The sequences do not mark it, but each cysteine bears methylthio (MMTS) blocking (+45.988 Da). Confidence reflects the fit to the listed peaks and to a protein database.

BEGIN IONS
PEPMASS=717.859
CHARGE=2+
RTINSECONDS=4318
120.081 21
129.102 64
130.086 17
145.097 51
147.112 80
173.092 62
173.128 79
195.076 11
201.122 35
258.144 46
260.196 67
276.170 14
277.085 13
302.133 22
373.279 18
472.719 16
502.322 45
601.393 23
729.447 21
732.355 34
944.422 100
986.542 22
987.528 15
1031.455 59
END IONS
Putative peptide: TAEM(ox)EQQVEILK
Assignment confidence: firm, 99%
Also possible: none
Modifications: oxidation on M4
Calculated mass: 1433.7072 Da
Explained intensity: 54%
From protein: Protein SLA2 (SLA2, P33338)
Protein's organism: Saccharomyces cerevisiae
Neutral mass: 1433.703 Da
Residues whose order the peaks leave open: T1-A2, E5-Q6
Identified fragments:
- 147.112: y1
- 260.196: y2
- 129.102: y1-H2O
- 173.092: b2
- 145.097: a2
- 502.322: y4
- 601.393: y5
- 302.133: b3
- 986.542: y8
- 729.447: y6
- 373.279: y3
- 130.086: y1-NH3
- 277.085: EM(ox) internal

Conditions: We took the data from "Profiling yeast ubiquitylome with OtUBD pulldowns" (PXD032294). The sample material stems from Saccharomyces cerevisiae. Cleaved with trypsin. The mass spectrometer was Q Exactive.